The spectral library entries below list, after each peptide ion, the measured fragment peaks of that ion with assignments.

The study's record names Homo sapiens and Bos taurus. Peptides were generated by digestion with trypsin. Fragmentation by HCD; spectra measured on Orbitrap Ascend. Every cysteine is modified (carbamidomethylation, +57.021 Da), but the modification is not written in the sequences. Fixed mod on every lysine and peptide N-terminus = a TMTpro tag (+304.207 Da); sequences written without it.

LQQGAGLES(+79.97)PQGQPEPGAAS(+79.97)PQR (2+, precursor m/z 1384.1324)
175.1174 11 y1+
230.1686 7
305.2115 6 whole tag
390.2993 9 a1+
400.2270 37 y3+
418.2952 18 b1+
540.2866 7 y5-H3PO4+
546.3510 13 b2+
674.4106 11 b3+
731.4316 10 b4+
765.3924 35 y8-H3PO4+
783.4033 8
802.4706 14 b5+
859.4847 10 b6+
863.3682 11 y8+
944.5793 6 a7+
972.5671 13 b7+
991.4835 26 y10-H3PO4+
1089.4614 18 y10+
1101.6187 15 b8+
1123.5056 11
1170.6322 31 b9-H3PO4+
1172.4943 8
1176.5736 7 y12-H3PO4+
1277.1459 11
1277.6443 19
1286.1564 86
1295.1588 32
1326.1332 17
1335.1422 100 parent-H3PO4++
1344.1398 8
1401.6742 31 y14-H3PO4+
1419.6749 7
1493.7341 7 b11+
1497.7072 9
1499.6494 11 y14+
1546.2020 7
1580.8182 14 b13-H3PO4+
1678.7963 10 b13+
1904.8999 6 b15+
Confidence in the match: 0.99